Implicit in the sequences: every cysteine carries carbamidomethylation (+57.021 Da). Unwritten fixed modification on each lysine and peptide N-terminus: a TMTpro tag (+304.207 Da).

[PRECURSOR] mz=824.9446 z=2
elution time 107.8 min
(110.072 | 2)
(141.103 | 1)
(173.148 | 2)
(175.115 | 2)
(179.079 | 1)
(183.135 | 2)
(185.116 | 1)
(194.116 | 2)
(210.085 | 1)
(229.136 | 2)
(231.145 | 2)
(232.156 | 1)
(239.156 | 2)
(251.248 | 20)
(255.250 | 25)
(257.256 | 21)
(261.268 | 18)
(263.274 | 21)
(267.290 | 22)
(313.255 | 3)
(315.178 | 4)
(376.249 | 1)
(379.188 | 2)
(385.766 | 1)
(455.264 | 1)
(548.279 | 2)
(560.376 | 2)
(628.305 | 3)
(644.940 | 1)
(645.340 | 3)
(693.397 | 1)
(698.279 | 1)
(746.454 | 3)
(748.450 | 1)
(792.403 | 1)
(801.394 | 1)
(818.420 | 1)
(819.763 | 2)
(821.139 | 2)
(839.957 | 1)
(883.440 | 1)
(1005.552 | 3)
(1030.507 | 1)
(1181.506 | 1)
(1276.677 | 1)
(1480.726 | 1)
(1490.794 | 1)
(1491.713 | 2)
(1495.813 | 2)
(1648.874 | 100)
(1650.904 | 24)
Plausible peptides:
1. AALNAMQPPEFR (probable, 90%)
Elemental formula: C67[13C]7H118N18[15N]2O20S
Explained intensity: 34%
Bond coverage: 4 of 11
Order taken from the database: A2-L3, N4-Q7, P9-R12
Assigned peaks:
* 376.249 = b1+
* 548.279 = y4+
* 560.376 = b3+
* 628.305 = y5-NH3+
* 645.340 = y5+
* 1648.874 = precursor+

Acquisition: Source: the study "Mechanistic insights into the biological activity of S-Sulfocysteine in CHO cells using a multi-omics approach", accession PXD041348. Sample from Cricetulus griseus. Sample details: run type: fraction series; strain: CHO-K1 GS; material: cells; extract: tryptic peptides, high pH reversed-phase fraction; fraction: fraction 3. Proteins were proteolysed with trypsin. The instrument was timsTOF Pro.